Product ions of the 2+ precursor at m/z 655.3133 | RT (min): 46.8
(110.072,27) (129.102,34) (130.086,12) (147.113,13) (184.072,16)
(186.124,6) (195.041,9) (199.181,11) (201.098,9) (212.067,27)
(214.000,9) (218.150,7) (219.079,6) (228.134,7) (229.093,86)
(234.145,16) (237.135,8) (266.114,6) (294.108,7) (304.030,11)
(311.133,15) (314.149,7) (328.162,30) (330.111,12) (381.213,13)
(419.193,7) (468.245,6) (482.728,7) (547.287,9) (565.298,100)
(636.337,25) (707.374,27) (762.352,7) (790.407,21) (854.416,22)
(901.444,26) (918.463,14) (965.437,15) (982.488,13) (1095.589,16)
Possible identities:
1. NNVQM(ox)AAPSFSK (99%)
Chemical formula: C55H88N16O19S | Bond coverage: 10 of 11 | Precursor neutral mass: 1308.612 Da | Residues whose order the peaks leave open: none
Fragment matches: 129.102 y1-H2O, 130.086 y1-NH3, 147.113 y1, 201.098 a2, 212.067 b2-NH3, 219.079 int. M(ox)A, 228.134 int. VQ, 229.093 b2, 234.145 y2, 311.133 b3-NH3, 328.162 b3, 381.213 y3, 419.193 y8-NH3++, 468.245 y4, 482.728 y9-H2O++, 547.287 y5-H2O, 565.298 y5, 636.337 y6, 707.374 y7, 790.407 y8-CH4SO, 854.416 y8, 918.463 y9-CH4SO, 965.437 y9-NH3

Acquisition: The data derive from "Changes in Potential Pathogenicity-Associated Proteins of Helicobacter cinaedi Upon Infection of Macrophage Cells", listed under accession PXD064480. Organism: Helicobacter cinaedi CCUG 18818 = ATCC BAA-847. Conditions of this sample: strain: ATCC BAA-847. The digesting enzyme was trypsin. Instrument for these spectra: Q Exactive HF.